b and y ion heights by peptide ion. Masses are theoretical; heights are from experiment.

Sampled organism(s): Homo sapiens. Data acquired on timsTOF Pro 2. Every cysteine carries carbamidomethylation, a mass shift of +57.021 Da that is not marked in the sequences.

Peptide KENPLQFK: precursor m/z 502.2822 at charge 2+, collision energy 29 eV
258.145	38% [b2]
294.181	39% [y2]
422.240	21% [y3]
469.241	31% [b4]
535.324	22% [y4]
582.325	6% [b5]
632.377	69% [y5]
710.383	26% [b6]
746.420	41% [y6]
857.452	30% [b7]
875.462	100% [y7]

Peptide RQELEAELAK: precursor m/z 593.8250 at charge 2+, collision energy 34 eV
218.150	54% [y2]
331.234	20% [y3]
414.210	37% [b3]
531.314	46% [y5]
656.336	51% [b5]
727.373	31% [b6]
856.416	100% [b7]
902.483	20% [y8]
969.500	63% [b8]
1030.542	24% [y9]
1040.537	18% [b9]

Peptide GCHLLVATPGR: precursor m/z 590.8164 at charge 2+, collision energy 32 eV
329.193	35% [y3]
355.118	100% [b3]
430.241	40% [y4]
468.202	39% [b4]
501.278	28% [y5]
581.286	28% [b5]
600.346	77% [y6]
680.355	63% [b6]
713.430	81% [y7]
751.392	20% [b7]
826.515	47% [y8]
852.440	54% [b8]
963.573	33% [y9]
1006.514	19% [b10]